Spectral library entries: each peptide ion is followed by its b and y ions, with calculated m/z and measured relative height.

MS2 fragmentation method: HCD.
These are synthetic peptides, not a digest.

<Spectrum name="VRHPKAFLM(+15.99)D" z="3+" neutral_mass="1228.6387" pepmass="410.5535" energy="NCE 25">
<mz>134.045 197.121 256.177 281.080 309.695 345.214 393.236 418.748 419.212 475.290 490.288 548.808 618.383</mz>
<rel>282 77 115 141 64 704 487 141 13 999 13 154 26</rel>
<assignment>"y1" "b3++" "b2" "y2" "b5++" "b6++" "b3" "b7++" "y7++" "b8++" "b4" "b9++" "b5"</assignment>
</Spectrum>

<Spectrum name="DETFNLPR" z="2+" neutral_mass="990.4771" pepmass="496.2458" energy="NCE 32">
<mz>175.119 245.077 272.172 323.687 346.124 385.256 499.299 646.367 747.415</mz>
<rel>110 619 529 30 130 250 859 739 999</rel>
<assignment>"y1" "b2" "y2" "y5++" "b3" "y3" "y4" "y5" "y6"</assignment>
</Spectrum>

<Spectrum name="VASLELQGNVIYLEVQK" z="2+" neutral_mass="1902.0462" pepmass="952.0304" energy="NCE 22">
<mz>147.113 258.145 275.171 371.229 374.240 500.271 503.282 613.356 616.366 741.414 766.920 779.430 798.436 823.462 866.978 892.514 902.496 912.479 991.582 1011.547 1105.625 1124.631 1162.647 1287.694 1290.705 1400.778 1403.789 1529.821 1532.832 1628.889</mz>
<rel>64 128 170 85 255 255 361 255 234 255 42 489 42 106 170 404 64 85 106 255 170 255 999 106 617 106 510 106 298 64</rel>
<assignment>"y1" "b3" "y2" "b4" "y3" "b5" "y4" "b6" "y5" "b7" "y13++" "y6" "b8" "y14++" "y15++" "y7" "y16++" "b9" "y8" "b10" "y9" "b11" "y10" "b12" "y11" "b13" "y12" "b14" "y13" "b15"</assignment>
</Spectrum>

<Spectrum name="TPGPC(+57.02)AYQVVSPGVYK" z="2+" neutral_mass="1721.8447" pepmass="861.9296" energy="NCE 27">
<mz>147.113 199.108 256.129 310.176 353.182 409.245 466.266 513.213 563.319 584.250 650.351 685.842 734.369 747.313 749.419 762.879 811.406 848.488 974.440 976.546 1073.508 1139.609 1160.541 1210.647 1314.615 1370.677 1413.683 1467.730 1524.752 1576.746</mz>
<rel>90 100 40 400 10 30 50 30 689 70 549 10 380 70 280 509 999 230 140 240 260 300 180 150 50 80 110 50 230 30</rel>
<assignment>"y1" "b2" "b3" "y2" "b4" "y3" "y4" "b5" "y5" "b6" "y6" "y12++" "y13++" "b7" "y7" "y14++" "y15++" "y8" "b9" "y9" "b10" "y10" "b11" "y11" "b13" "y12" "b14" "y13" "y14" "b15"</assignment>
</Spectrum>

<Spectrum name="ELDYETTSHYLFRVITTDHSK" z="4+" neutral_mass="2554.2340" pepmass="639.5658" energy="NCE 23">
<mz>243.134 371.204 539.623 568.634 602.328 635.999 679.013 733.367 740.401 771.710 801.410 808.931 852.447 902.971</mz>
<rel>143 44 22 55 241 790 999 472 33 867 11 22 33 44</rel>
<assignment>"b2" "y3" "y13+++" "y14+++" "y10++" "y16+++" "y17+++" "y18+++" "y12++" "y19+++" "y7" "y13++" "y14++" "y15++"</assignment>
</Spectrum>

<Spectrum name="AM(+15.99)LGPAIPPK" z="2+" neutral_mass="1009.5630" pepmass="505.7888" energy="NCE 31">
<mz>147.113 219.080 244.166 311.700 332.164 341.218 389.185 454.302 557.275 622.392 670.359 679.414 792.498</mz>
<rel>40 260 140 20 40 999 20 20 40 110 30 180 220</rel>
<assignment>"y1" "b2" "y2" "y6++" "b3" "y3" "b4" "y4" "b6" "y6" "b7" "y7" "y8"</assignment>
</Spectrum>